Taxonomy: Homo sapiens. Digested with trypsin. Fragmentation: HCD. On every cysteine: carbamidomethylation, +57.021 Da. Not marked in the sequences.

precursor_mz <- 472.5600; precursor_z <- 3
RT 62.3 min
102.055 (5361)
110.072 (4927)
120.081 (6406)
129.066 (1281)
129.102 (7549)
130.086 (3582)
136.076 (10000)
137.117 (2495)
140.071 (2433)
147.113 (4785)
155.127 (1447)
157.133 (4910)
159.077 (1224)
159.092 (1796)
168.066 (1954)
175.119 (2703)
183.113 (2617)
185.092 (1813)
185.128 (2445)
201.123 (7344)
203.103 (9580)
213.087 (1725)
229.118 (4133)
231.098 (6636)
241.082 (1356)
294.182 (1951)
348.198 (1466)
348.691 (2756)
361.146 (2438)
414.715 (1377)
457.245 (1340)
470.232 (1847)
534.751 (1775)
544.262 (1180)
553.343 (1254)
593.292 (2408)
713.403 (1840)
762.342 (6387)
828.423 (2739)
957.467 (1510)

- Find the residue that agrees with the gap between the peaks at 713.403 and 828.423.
  The two peaks differ by 115.020; this matches asparagine (N) with deamidation, residue mass 115.027.

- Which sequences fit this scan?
  TEVEEN[+0.9840]QKYFK
Match confidence: 95%
Could also be: TEVEENQ[+0.9840]KYFK (prob. 5%)
The site of the modification is ambiguous.

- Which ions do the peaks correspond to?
  Imm-E 102.055, Imm-F 120.081, y1-H2O 129.102, y1-NH3 130.086, Imm-Y 136.076, y1 147.113, int. EV-CO 201.123, a2 203.103, b2-H2O 213.087, int. EV 229.118, b2 231.098, y2 294.182, y5-NH3++ 348.691, y6++ 414.715, y3 457.245, y7-H2O++ 470.232, y8-H2O++ 534.751, y9++ 593.292, y5 713.403, y6 828.423, y7 957.467

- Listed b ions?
  b2.

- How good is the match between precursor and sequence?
  Referenced to the computed m/z of 472.5612, the error is -2.4 ppm.